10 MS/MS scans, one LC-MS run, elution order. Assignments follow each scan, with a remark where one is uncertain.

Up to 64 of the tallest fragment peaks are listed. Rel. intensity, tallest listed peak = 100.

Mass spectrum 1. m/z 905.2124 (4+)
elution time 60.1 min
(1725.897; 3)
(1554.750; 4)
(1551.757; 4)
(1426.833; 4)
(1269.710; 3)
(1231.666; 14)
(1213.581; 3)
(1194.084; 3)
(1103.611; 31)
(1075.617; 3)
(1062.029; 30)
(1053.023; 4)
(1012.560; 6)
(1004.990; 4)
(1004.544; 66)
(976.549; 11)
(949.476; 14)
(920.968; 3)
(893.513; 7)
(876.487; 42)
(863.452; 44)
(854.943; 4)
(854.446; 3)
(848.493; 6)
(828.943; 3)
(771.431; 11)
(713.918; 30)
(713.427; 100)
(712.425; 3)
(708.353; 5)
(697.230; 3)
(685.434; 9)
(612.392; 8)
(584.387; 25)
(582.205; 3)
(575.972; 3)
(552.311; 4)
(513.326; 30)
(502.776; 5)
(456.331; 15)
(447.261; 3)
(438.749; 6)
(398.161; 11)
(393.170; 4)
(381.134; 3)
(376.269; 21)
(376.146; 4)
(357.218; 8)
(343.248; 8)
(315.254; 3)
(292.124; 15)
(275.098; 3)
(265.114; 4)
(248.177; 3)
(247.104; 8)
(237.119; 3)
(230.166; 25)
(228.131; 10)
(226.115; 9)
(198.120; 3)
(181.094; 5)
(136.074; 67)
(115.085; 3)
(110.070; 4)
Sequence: (tmt)-ILQEYQVQYTPQGDS(-h2o)DDGK(tmt)GNQTVHK(tmt), probability 70%; (tmt)-ILQEYQVQYTPQGDS(-h2o)DDGK(tmt)GNTQVHK(tmt), probability 10%; (tmt)-ILQEYQVQYTPQGDSD(-h2o)DGK(tmt)GNQTVHK(tmt), probability 5%; none of these, probability 15%
Labelled peaks for the leading candidate: [(110.070, "H immonium"), (136.074, "Y immonium"), (198.120, "int(PQ-CO)"), (226.115, "int(PQ)"), (228.131, "int(QV)"), (230.166, "whole tag"), (237.119, "int(YT-CO)"), (247.104, "int(YT-H2O)"), (265.114, "int(YT)"), (292.124, "int(YQ)"), (315.254, "a1"), (343.248, "b1"), (376.269, "y1"), (393.170, "int(QYT)"), (398.161, "int(PQGD)"), (456.331, "b2"), (513.326, "y2"), (575.972, "y12 3+"), (582.205, "int(PQGDS(-h2o)D)"), (584.387, "b3"), (612.392, "y3"), (685.434, "a4"), (708.353, "y16 3+"), (713.427, "b4"), (713.918, "y9 2+"), (771.431, "y10 2+"), (828.943, "y11 2+"), (848.493, "a5"), (854.446, "y12-H2O 2+"), (854.943, "y12-NH3 2+"), (863.452, "y12 2+"), (876.487, "b5"), (920.968, "y13 2+"), (949.476, "y14 2+"), (976.549, "a6"), (1004.544, "b6"), (1004.990, "y15-NH3 2+"), (1012.560, "y7"), (1053.023, "y16-H2O 2+"), (1062.029, "y16 2+"), (1075.617, "a7"), (1103.611, "b7"), (1194.084, "y18 2+"), (1231.666, "b8"), (1426.833, "y9"), (1725.897, "y12")]

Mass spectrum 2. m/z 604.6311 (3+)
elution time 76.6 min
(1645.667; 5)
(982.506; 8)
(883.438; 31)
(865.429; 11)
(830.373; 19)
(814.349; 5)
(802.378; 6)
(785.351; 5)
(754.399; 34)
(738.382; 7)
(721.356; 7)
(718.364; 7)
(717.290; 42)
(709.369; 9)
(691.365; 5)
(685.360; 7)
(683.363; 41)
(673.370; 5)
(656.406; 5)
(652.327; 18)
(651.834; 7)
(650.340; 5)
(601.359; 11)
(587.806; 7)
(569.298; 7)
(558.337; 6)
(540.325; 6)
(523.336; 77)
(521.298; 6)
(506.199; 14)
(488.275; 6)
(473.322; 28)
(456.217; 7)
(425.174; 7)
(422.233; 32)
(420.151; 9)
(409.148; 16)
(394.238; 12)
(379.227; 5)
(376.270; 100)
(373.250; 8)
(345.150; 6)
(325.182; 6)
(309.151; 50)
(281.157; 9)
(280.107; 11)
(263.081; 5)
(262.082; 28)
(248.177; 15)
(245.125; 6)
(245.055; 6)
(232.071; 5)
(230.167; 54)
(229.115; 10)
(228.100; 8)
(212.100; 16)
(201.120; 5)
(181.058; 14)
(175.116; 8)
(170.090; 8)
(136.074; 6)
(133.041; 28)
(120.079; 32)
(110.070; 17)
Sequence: NM(ox)FPPNLVEAC(cam)FK(tmt), probability 99%
Modified residues: oxidation on M2, carbamidomethylation on C11 and a TMT 6/10/11-plex tag on K13
Theoretical neutral mass: 1810.8949 Da
Share of listed intensity explained: 70%
Residues whose order the peaks leave open: N1-M2, P5-N6
Labelled peaks: [(120.079, "F immonium"), (133.041, "C(cam) immonium"), (201.120, "int(VE-CO)"), (212.100, "int(PN)"), (229.115, "int(VE)"), (230.167, "whole tag"), (232.071, "int(AC(cam))"), (245.055, "b2-NH3"), (245.125, "int(FP)"), (262.082, "b2"), (309.151, "int(PPN)"), (325.182, "int(PNL)"), (345.150, "b3-CH4SO"), (376.270, "y1"), (409.148, "b3"), (422.233, "int(PPNL)"), (456.217, "int(FPPN)"), (506.199, "b4"), (521.298, "int(PPNLV)"), (523.336, "y2"), (650.340, "int(PPNLVE)"), (683.363, "y3"), (717.290, "b6"), (754.399, "y4"), (802.378, "a7"), (830.373, "b7"), (865.429, "y5-H2O"), (883.438, "y5"), (982.506, "y6")]

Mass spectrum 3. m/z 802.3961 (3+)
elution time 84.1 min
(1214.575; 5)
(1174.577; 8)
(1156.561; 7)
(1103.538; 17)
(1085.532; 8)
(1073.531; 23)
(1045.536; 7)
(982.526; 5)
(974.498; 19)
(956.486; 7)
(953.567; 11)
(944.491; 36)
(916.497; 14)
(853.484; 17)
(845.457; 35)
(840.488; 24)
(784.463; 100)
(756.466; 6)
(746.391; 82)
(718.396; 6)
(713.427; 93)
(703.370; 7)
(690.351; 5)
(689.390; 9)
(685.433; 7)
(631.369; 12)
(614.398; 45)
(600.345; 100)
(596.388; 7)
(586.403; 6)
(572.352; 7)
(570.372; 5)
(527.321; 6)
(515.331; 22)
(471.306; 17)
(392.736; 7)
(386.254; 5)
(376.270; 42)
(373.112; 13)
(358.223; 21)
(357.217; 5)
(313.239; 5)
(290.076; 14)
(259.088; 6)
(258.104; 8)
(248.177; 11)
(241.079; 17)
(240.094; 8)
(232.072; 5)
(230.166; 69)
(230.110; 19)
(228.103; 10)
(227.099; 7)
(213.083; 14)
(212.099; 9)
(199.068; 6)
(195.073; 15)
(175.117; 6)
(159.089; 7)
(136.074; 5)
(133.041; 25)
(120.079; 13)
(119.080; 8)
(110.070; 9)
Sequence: (tmt)-QLELAC(cam)ETQEEVDS(-h2o)WK(tmt), probability 80%; (tmt)-QLELAC(cam)ETQEEVD(-h2o)SWK(tmt), probability 10%
Labelled peaks for the leading candidate: [(133.041, "C(cam) immonium"), (159.089, "W immonium"), (212.099, "int(TQ-H2O)"), (230.110, "int(TQ)"), (230.166, "whole tag"), (232.072, "int(AC(cam))"), (240.094, "int(QE-H2O)"), (241.079, "int(EE-H2O)"), (258.104, "int(QE)"), (259.088, "int(EE)"), (290.076, "int(C(cam)E)"), (358.223, "b1"), (376.270, "y1"), (471.306, "b2"), (572.352, "a3"), (600.345, "b3"), (631.369, "y3"), (685.433, "a4"), (713.427, "b4"), (746.391, "y4"), (756.466, "a5"), (784.463, "b5"), (845.457, "y5"), (916.497, "a6"), (944.491, "b6"), (956.486, "y6-H2O"), (974.498, "y6"), (1045.536, "a7"), (1073.531, "b7"), (1085.532, "y7-H2O"), (1103.538, "y7"), (1156.561, "b8-H2O"), (1174.577, "b8"), (1214.575, "y8-NH3")]

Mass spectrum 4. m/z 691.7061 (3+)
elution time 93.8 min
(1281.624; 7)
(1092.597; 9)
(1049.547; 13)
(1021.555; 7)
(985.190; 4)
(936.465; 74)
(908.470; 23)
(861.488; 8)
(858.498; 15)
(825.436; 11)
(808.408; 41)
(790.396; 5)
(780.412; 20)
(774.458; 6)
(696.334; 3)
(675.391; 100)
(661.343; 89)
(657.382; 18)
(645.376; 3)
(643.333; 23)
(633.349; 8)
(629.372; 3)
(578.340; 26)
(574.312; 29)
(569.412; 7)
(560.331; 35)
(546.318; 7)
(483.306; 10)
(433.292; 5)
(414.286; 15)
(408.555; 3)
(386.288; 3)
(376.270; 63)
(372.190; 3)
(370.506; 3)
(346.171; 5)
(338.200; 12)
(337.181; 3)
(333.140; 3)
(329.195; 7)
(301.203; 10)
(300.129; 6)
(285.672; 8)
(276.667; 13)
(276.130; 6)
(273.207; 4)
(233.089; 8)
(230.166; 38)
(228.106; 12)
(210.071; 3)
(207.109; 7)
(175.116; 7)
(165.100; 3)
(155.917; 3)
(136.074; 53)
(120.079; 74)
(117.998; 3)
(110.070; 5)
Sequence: (tmt)-ALC(cam)SFQIYSVPW(ox)K(tmt), probability 75%; none of these, probability 25%
Labelled peaks: [(120.079, "F immonium"), (136.074, "Y immonium"), (230.166, "whole tag"), (273.207, "a1"), (276.130, "int(FQ)"), (300.129, "int(PW(ox))"), (301.203, "b1"), (338.200, "y3 2+"), (376.270, "y1"), (386.288, "a2"), (414.286, "b2"), (546.318, "a3"), (560.331, "y2-H2O"), (574.312, "b3"), (578.340, "y2"), (633.349, "y8 2+"), (643.333, "b4-H2O"), (657.382, "y3-H2O"), (661.343, "b4"), (675.391, "y3"), (774.458, "y4"), (780.412, "a5"), (790.396, "b5-H2O"), (808.408, "b5"), (861.488, "y5"), (908.470, "a6"), (936.465, "b6"), (1021.555, "a7"), (1049.547, "b7"), (1281.624, "b9-H2O")]

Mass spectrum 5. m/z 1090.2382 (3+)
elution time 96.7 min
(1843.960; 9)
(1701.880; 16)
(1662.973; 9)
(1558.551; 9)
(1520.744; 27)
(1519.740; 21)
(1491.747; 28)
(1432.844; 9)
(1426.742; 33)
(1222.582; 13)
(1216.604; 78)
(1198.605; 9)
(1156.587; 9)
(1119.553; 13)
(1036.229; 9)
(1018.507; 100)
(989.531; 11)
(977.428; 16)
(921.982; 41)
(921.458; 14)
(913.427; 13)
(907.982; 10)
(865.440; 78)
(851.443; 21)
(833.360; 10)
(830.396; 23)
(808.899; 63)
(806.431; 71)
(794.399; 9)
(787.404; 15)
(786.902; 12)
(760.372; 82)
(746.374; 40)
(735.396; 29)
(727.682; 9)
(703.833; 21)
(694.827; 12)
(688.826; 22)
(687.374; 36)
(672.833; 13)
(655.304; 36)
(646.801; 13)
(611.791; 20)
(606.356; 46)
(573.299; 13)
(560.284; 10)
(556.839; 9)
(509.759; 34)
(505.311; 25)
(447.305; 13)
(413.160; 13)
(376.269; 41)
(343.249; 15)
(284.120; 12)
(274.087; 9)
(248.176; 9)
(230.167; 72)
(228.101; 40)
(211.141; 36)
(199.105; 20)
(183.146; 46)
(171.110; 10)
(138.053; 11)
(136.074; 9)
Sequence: (tmt)-LTQDSRM(diox)ESPIPILPLPTPDAETEK(tmt), probability 85%; none of these, probability 15%
Modified residues: a TMT 6/10/11-plex tag on the N-terminus, dioxidation on M7 and a TMT 6/10/11-plex tag on K25
Theoretical neutral mass: 3267.7314 Da
Share of listed intensity explained: 74%
Residues whose order the peaks leave open: T2-D4, S5-E8, P15-L16
Labelled peaks: [(171.110, "int(PT-CO)"), (183.146, "int(PI-CO)"), (199.105, "int(PT)"), (211.141, "int(PI)"), (230.167, "whole tag"), (284.120, "int(PDA)"), (343.249, "b1"), (376.269, "y1"), (413.160, "int(PDAE)"), (505.311, "y2"), (509.759, "y7 2+"), (560.284, "y8 2+"), (606.356, "y3"), (611.791, "b8 2+"), (655.304, "b9 2+"), (687.374, "b4"), (694.827, "b10-H2O 2+"), (703.833, "b10 2+"), (735.396, "y4"), (760.372, "b11 2+"), (806.431, "y5"), (808.899, "b12 2+"), (865.440, "b13 2+"), (921.458, "y6"), (921.982, "b14 2+"), (1018.507, "y7"), (1119.553, "y8"), (1198.605, "y9-H2O"), (1216.604, "y9"), (1222.582, "b8"), (1426.742, "y11"), (1491.747, "a11"), (1519.740, "b11"), (1520.744, "b11 isotope")]

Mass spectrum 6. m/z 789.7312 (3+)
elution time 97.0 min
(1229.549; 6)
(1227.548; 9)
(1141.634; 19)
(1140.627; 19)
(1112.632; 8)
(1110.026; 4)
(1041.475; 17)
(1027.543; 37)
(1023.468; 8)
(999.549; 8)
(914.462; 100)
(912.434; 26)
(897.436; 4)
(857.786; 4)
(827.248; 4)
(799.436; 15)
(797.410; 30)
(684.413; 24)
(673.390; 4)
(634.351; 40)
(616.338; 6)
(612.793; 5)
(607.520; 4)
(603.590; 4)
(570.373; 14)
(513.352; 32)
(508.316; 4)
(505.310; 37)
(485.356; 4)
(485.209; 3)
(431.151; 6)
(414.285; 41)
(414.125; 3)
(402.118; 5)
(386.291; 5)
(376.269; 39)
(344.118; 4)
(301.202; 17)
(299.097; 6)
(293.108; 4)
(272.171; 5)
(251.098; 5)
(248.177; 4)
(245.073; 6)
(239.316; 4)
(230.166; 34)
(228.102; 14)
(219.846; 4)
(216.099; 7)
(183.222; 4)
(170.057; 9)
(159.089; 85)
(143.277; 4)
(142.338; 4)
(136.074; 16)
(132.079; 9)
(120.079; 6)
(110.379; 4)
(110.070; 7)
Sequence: (tmt)-AIVGNN(deam)DLLWEDYEEK(tmt), probability 98%
Modified residues: a TMT 6/10/11-plex tag on the N-terminus, deamidation on N6 and a TMT 6/10/11-plex tag on K16
Theoretical neutral mass: 2366.2048 Da
Share of listed intensity explained: 83%
Residues whose order the peaks leave open: none
Labelled peaks: [(136.074, "Y immonium"), (159.089, "W immonium"), (230.166, "whole tag"), (245.073, "int(ED)"), (293.108, "int(YE)"), (301.202, "b1"), (376.269, "y1"), (386.291, "a2"), (402.118, "int(GNN(deam)D)"), (414.285, "b2"), (431.151, "int(WED)"), (485.356, "a3"), (505.310, "y2"), (513.352, "b3"), (570.373, "b4"), (616.338, "y3-H2O"), (634.351, "y3"), (684.413, "b5"), (797.410, "y4"), (799.436, "b6"), (897.436, "b7-NH3"), (912.434, "y5"), (914.462, "b7"), (999.549, "a8"), (1023.468, "y6-H2O"), (1027.543, "b8"), (1041.475, "y6"), (1112.632, "a9"), (1140.627, "b9"), (1141.634, "b9 isotope"), (1227.548, "y7")]

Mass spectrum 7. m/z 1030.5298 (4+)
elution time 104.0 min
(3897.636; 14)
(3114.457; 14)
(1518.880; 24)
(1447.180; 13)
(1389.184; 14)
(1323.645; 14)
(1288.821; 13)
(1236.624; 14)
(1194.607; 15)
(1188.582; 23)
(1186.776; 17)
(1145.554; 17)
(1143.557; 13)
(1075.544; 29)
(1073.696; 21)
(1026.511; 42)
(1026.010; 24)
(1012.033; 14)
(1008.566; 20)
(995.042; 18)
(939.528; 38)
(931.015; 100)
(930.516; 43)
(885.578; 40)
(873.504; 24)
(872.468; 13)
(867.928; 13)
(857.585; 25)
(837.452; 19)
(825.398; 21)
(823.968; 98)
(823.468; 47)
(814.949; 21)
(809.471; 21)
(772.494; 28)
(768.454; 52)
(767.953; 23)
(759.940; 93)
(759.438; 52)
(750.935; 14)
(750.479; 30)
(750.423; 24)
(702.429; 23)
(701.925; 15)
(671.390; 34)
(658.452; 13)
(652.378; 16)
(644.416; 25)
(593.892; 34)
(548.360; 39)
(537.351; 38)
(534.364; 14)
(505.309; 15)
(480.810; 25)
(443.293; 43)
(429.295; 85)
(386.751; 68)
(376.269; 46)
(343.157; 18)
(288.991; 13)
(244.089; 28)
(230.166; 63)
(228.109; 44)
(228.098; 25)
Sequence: (tmt)-K(tmt)ANIPIMDTGENPEVPFPRDMIDLEANFEK(tmt) via the M+1 peak, probability 55%; (tmt)-K(tmt)ANIPIMDTGEN(deam)PEVPFPRDMIDLEANFEK(tmt), probability 30%
Labelled peaks for the leading candidate: [(230.166, "whole tag"), (376.269, "y1"), (386.751, "b3 2+"), (443.293, "b4 2+"), (505.309, "y2"), (548.360, "b6 2+"), (652.378, "y3"), (658.452, "b2"), (671.390, "b8 2+"), (750.423, "b10 2+"), (772.494, "b3"), (814.949, "b11 2+"), (837.452, "y5"), (857.585, "a4"), (885.578, "b4"), (1026.010, "y15 2+"), (1026.511, "y15 2+ isotope"), (1075.544, "y16 2+"), (1188.582, "y18 2+"), (1194.607, "y8")]

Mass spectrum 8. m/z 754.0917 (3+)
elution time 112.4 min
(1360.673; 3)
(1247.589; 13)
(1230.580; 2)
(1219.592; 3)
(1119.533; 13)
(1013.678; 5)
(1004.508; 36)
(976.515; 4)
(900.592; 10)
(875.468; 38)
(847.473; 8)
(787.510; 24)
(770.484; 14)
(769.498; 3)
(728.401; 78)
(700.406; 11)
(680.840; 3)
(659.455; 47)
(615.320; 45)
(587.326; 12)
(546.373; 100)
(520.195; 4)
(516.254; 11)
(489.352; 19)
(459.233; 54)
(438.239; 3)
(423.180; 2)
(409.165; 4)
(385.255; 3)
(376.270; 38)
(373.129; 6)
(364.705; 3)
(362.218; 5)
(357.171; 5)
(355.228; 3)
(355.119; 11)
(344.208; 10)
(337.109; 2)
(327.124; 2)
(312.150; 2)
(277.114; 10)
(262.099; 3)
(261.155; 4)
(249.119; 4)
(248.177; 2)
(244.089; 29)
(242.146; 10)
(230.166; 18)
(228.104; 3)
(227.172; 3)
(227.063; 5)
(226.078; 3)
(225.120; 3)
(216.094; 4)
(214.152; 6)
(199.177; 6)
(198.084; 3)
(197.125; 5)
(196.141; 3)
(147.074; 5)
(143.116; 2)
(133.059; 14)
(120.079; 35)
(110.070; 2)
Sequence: (tmt)-NN(deam)GVLFEN(deam)QLLQIGLK(tmt), probability 98%
Modified residues: a TMT 6/10/11-plex tag on the N-terminus, deamidation on N2, deamidation on N8 and a TMT 6/10/11-plex tag on K16
Theoretical neutral mass: 2259.2880 Da
Share of listed intensity explained: 89%
Residues whose order the peaks leave open: none
Labelled peaks: [(120.079, "F immonium"), (199.177, "int(LL-CO)"), (214.152, "int(QL-CO)"), (216.094, "int(N(deam)Q-CO)"), (227.172, "int(LL)"), (230.166, "whole tag"), (242.146, "int(QL)"), (244.089, "int(N(deam)Q)"), (249.119, "int(FE-CO)"), (261.155, "int(LF)"), (277.114, "int(FE)"), (344.208, "b1"), (355.119, "int(EN(deam)Q-H2O)"), (355.228, "int(QLL)"), (357.171, "int(N(deam)QL)"), (373.129, "int(EN(deam)Q)"), (376.270, "y1"), (459.233, "b2"), (489.352, "y2"), (516.254, "b3"), (520.195, "int(FEN(deam)Q)"), (546.373, "y3"), (587.326, "a4"), (615.320, "b4"), (659.455, "y4"), (700.406, "a5"), (728.401, "b5"), (770.484, "y5-NH3"), (787.510, "y5"), (847.473, "a6"), (875.468, "b6"), (900.592, "y6"), (976.515, "a7"), (1004.508, "b7"), (1013.678, "y7"), (1119.533, "b8"), (1219.592, "a9"), (1247.589, "b9"), (1360.673, "b10")]

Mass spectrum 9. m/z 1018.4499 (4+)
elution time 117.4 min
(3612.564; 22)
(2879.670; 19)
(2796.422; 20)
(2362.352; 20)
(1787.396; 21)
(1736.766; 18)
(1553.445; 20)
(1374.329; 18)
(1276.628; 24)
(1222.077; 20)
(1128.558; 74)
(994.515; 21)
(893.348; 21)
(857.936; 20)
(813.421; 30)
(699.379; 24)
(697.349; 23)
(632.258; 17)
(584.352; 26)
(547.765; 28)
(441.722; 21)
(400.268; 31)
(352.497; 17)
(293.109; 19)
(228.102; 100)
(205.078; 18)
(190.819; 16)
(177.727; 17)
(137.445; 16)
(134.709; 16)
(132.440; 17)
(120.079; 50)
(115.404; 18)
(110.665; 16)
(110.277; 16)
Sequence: (tmt)-GLPSN(deam)NSLDFLDEEYEVPDLDGTRAPVN(deam)GC(cam)C(cam)SLEG, probability 50%; none of these, probability 50%
Labelled peaks: [(120.079, "F immonium"), (205.078, "y2"), (400.268, "b2"), (584.352, "b4"), (699.379, "b5"), (813.421, "b6"), (1128.558, "b9")]

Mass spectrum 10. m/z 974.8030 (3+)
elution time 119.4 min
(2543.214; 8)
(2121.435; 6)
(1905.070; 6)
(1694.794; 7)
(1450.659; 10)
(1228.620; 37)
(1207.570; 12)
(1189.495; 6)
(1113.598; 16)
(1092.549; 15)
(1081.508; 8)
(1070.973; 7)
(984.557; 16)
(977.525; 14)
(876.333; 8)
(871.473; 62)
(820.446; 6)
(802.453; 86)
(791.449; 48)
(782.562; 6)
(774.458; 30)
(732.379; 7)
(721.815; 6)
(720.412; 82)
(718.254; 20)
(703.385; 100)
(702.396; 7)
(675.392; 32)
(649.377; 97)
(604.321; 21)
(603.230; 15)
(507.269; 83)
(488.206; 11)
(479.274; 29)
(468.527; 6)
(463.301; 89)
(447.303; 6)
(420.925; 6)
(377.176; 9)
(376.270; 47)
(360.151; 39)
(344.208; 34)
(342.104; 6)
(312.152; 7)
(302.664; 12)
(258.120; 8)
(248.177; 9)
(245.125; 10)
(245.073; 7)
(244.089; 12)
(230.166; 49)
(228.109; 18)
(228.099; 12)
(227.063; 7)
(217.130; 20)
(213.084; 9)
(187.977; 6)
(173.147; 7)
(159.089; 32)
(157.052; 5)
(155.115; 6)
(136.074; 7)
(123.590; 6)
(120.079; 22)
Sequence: (tmt)-NYPVVS(-h2o)IEDPFDQDDWAAWSK(tmt), probability 90%
Modified residues: a TMT 6/10/11-plex tag on the N-terminus, dehydration on S6 and a TMT 6/10/11-plex tag on K21
Theoretical neutral mass: 2921.4278 Da
Share of listed intensity explained: 86%
Residues whose order the peaks leave open: P10-F11, D12-Q13
Labelled peaks: [(120.079, "F immonium"), (136.074, "Y immonium"), (159.089, "W immonium"), (213.084, "int(DP)"), (217.130, "int(PF-CO)"), (227.063, "int(ED-H2O)"), (230.166, "whole tag"), (244.089, "int(DQ)"), (245.073, "int(ED)"), (245.125, "int(PF)"), (258.120, "int(WA)"), (312.152, "int(S(-h2o)IE)"), (344.208, "b1"), (360.151, "int(DPF)"), (376.270, "y1"), (463.301, "y2"), (479.274, "a2"), (488.206, "int(PFDQ)"), (507.269, "b2"), (603.230, "int(PFDQD)"), (604.321, "b3"), (649.377, "y3"), (675.392, "a4"), (702.396, "y4-H2O"), (703.385, "b4"), (718.254, "int(PFDQDD)"), (720.412, "y4"), (774.458, "a5"), (791.449, "y5"), (802.453, "b5"), (871.473, "b6"), (977.525, "y6"), (984.557, "b7"), (1092.549, "y7"), (1113.598, "b8"), (1207.570, "y8"), (1228.620, "b9"), (1450.659, "y10")]

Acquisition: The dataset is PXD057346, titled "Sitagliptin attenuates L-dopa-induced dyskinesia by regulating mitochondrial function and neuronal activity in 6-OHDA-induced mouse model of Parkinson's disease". Sample: Mus musculus. Sample conditions: run type: fraction series; material: striatum; mixed conditions: vehicle + L-dopa and sitagliptin + L-dopa; fraction: fraction 05. The protease used was trypsin. How were the spectra acquired? On Orbitrap Exploris 240, using HCD.